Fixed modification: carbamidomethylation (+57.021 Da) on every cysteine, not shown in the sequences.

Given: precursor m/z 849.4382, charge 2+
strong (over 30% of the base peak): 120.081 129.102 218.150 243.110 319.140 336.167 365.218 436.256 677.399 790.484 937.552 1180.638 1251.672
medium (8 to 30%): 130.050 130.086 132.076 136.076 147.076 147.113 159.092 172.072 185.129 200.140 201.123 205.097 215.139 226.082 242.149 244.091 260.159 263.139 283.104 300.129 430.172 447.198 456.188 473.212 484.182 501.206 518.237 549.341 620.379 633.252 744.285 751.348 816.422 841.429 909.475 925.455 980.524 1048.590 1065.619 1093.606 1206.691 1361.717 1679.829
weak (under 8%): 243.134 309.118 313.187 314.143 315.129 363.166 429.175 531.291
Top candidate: FGNQADQFLGALAFAK
Confidence in the match: 0.99
Chemical formula: C79H116N20O22; Theoretical neutral mass: 1696.8573 Da; Share of listed intensity explained: 74%; Observed mass: 1696.862 Da; Order not shown by the fragments: F1-G2
Peak annotations:
m/z 120.08: immonium F
m/z 129.10: y(1)-H2O
m/z 130.09: y(1)-NH3
m/z 147.11: y(1)
m/z 172.07: int. GN
m/z 185.13: int. AL
m/z 200.14: y(2)-H2O
m/z 201.12: y(2)-NH3
m/z 205.10: b(2)
m/z 218.15: y(2)
m/z 242.15: int. LGA
m/z 243.11: int. NQ
m/z 244.09: int. DQ
m/z 300.13: int. GNQ
m/z 313.19: int. GALA
m/z 315.13: int. QAD
m/z 319.14: b(3)
m/z 365.22: y(3)
m/z 429.18: int. NQAD
m/z 430.17: b(4)-NH3
m/z 436.26: y(4)
m/z 447.20: b(4)
m/z 501.21: b(5)-NH3
m/z 518.24: b(5)
m/z 549.34: y(5)
m/z 620.38: y(6)
m/z 677.40: y(7)
m/z 790.48: y(8)
m/z 937.55: y(9)
m/z 1048.59: y(10)-NH3
m/z 1065.62: y(10)
m/z 1180.64: y(11)
m/z 1251.67: y(12)
m/z 1361.72: y(13)-H2O

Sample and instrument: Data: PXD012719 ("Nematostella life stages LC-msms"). This one is from Nematostella vectensis. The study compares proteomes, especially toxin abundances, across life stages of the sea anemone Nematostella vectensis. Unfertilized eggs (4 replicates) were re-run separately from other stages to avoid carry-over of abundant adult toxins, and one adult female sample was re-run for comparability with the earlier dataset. Protease used: trypsin. Instrument of acquisition: Q Exactive. Note that fragments of known charge are reported as if singly charged.